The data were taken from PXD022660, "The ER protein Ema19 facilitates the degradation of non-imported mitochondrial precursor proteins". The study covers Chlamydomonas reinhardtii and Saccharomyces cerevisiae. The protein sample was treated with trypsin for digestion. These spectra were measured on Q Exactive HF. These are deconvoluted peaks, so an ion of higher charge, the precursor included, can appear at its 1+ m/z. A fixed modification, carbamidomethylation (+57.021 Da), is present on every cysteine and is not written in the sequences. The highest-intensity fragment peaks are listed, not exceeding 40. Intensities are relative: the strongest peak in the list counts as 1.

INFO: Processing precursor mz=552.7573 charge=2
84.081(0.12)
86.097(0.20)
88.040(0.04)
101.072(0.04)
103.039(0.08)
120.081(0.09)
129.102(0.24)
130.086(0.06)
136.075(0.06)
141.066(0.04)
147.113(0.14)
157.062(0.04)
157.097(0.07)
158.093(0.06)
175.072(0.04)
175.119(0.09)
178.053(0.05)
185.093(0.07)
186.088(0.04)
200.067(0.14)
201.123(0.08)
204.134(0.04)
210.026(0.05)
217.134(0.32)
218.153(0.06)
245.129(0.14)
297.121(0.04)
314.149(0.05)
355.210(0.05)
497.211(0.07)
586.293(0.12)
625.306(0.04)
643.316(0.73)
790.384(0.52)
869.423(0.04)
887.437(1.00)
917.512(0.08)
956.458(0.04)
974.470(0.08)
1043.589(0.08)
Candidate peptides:
- [Carbamyl]-SSPFGGSSHAK [high]
Calculated monoisotopic mass: 1103.4996 Da; Intensity explained: 80%; Backbone bonds with an ion: 8 of 10; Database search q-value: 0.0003; Species: Saccharomyces cerevisiae; Observed mass: 1103.500 Da
What each peak is: imm(K-NH3) at 84.081, imm(F) at 120.081, y1-H2O at 129.102, y1-NH3 at 130.086, y1 at 147.113, internal SS-H2O at 157.062, internal SP-CO at 157.097, internal SS at 175.072, internal SP at 185.093, b2-H2O at 200.067, y2-NH3 at 201.123, internal PF-CO at 217.134, y2 at 218.153, internal PF at 245.129, b3-H2O at 297.121, y3 at 355.210, y6 at 586.293, y7-H2O at 625.306, y7 at 643.316, y8 at 790.384, y9-H2O at 869.423, y9 at 887.437, y10-H2O at 956.458, y10 at 974.470